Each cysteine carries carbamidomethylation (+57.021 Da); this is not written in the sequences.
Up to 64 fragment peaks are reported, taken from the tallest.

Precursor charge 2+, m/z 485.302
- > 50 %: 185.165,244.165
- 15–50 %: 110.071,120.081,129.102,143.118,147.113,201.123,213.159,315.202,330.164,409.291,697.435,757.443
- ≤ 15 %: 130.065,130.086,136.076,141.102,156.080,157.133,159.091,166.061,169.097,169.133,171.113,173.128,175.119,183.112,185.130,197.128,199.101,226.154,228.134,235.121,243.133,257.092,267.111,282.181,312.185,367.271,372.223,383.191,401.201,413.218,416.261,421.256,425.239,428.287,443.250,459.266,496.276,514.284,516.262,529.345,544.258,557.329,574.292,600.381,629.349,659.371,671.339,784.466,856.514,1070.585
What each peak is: [(129.10, "y1-H2O"), (130.09, "y1-NH3"), (147.11, "y1"), (185.17, "a2"), (213.16, "b2"), (226.15, "y2-H2O"), (244.17, "y2"), (282.18, "b3-H2O"), (315.20, "y3"), (330.16, "internal-SLE"), (428.29, "y4"), (443.25, "internal-SLEL"), (557.33, "y5"), (757.44, "y7"), (856.51, "y8")]
Match: LVSLELAPK (99%)
PTMs: none | Cleavages seen: 7 of 8 | Neutral mass: 968.589 Da | Order not shown by the fragments: S3-L4

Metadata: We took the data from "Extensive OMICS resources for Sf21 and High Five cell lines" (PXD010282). The study's record names Spodoptera frugiperda and Trichoplusia ni. The protease used was trypsin. These are deconvoluted peaks, so an ion of higher charge, the precursor included, can appear at its 1+ m/z.